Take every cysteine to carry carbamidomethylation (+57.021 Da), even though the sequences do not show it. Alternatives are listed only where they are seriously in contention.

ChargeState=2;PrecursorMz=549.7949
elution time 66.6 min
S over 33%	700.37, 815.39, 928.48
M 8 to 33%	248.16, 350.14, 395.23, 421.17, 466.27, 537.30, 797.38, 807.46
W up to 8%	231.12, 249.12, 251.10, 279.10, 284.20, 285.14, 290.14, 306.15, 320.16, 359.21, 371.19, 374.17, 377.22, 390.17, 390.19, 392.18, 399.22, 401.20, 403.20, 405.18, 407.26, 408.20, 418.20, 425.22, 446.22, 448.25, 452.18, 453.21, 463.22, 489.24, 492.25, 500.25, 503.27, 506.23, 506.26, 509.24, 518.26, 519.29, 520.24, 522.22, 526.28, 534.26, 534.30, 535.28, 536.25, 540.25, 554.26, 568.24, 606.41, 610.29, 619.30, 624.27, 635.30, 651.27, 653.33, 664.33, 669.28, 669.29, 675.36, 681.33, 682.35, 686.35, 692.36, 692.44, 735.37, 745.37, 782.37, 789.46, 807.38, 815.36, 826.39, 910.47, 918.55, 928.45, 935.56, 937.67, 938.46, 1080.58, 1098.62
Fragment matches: 248.16 = y2+; 395.23 = y3+; 466.27 = y4+; 537.30 = y5+; 700.37 = y6+; 815.39 = y7+; 408.20 = y7++; 928.48 = y8+; 284.20 = b3+; 399.22 = b4+; 377.22 = y3-H2O+; 448.25 = y4-H2O+; 519.29 = y5-H2O+; 682.35 = y6-H2O+; 797.38 = y7-H2O+; 910.47 = y8-H2O+; 686.35 = b7-H2O+; 231.12 = int FT-H2O; 249.12 = int FT; 251.10 = int DY-CO; 279.10 = int DY; 306.15 = int YAA; 320.16 = int AFT; 350.14 = int DYA; 392.18 = int LDY; 421.17 = int DYAA; 463.22 = int LDYA
Peptide matches: {"GLLDYAAFTK": "99%"}
Modified residues: none
Theoretical neutral mass: 1097.5757 Da
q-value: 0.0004
Measured neutral mass: 1097.575 Da
Order taken from the database: G1-L2, T9-K10

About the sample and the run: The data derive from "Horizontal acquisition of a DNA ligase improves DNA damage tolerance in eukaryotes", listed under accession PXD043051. Species of origin: Adineta vaga. Conditions of this sample: material: whole animal soluble protein extract. enzyme=trypsin. Acquired on timsTOF Pro.